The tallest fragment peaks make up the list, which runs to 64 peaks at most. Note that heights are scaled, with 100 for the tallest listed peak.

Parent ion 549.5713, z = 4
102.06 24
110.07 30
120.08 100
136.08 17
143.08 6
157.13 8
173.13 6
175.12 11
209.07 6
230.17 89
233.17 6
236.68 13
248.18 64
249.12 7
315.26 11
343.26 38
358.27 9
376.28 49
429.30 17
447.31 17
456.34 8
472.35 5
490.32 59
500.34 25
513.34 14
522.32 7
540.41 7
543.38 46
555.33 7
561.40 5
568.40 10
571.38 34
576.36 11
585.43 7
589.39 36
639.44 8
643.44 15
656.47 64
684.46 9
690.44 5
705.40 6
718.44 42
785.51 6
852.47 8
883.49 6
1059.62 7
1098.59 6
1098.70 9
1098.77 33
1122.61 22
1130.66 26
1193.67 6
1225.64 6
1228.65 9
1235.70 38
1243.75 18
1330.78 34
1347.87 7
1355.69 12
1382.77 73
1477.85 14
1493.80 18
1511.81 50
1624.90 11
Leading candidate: [+229.1629]-KAAALEFLNRFEEAK[+229.1629] 55% / K[+229.1629]AAALEFLNRFEEAK[+229.1629] 40%
Too few site-determining ions to place the modification firmly.
Source protein: Stress-induced-phosphoprotein 1 (STIP1, P31948) | Residues: 78-92 | Species: Homo sapiens
Annotation, assuming the first:
102.06 24 imm. E
110.07 30 ?
120.08 100 imm. F
136.08 17 ?
143.08 6 ?
157.13 8 ?
173.13 6 ?
175.12 11 ?
209.07 6 ?
230.17 89 tag ion
233.17 6 ?
236.68 13 ?
248.18 64 ?
249.12 7 ?
315.26 11 ?
343.26 38 ?
358.27 9 b1
376.28 49 y1
429.30 17 b2
447.31 17 y2
456.34 8 ?
472.35 5 a3
490.32 59 ?
500.34 25 b3
513.34 14 ?
522.32 7 ?
540.41 7 ?
543.38 46 a4
555.33 7 ?
561.40 5 ?
568.40 10 ?
571.38 34 b4
576.36 11 y3
585.43 7 ?
589.39 36 ?
639.44 8 ?
643.44 15 ?
656.47 64 a5
684.46 9 b5
690.44 5 ?
705.40 6 y4
718.44 42 ?
785.51 6 ?
852.47 8 y5
883.49 6 ?
1059.62 7 ?
1098.59 6 ?
1098.70 9 ?
1098.77 33 ?
1122.61 22 y7
1130.66 26 ?
1193.67 6 ?
1225.64 6 ?
1228.65 9 ?
1235.70 38 y8
1243.75 18 ?
1330.78 34 ?
1347.87 7 ?
1355.69 12 ?
1382.77 73 y9
1477.85 14 ?
1493.80 18 y10-H2O
1511.81 50 y10
1624.90 11 y11

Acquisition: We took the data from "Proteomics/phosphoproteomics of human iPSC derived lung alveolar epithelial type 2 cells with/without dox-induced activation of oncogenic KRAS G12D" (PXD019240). Source species: Homo sapiens. Recorded for this sample: strain: iPSC line with NKX2-1 GFP and SFTPC tdTomato reporters; material: iPSC-derived alveolar epithelial type 2 cells; genotype: doxycycline-inducible KRAS G12D in AAVS1; extract: whole proteome; tmt mix: doxycycline vs vehicle. Protease: trypsin. Mass spectrometer used: Q Exactive HF-X. Charge deconvolution was applied to those fragments whose charge was readable.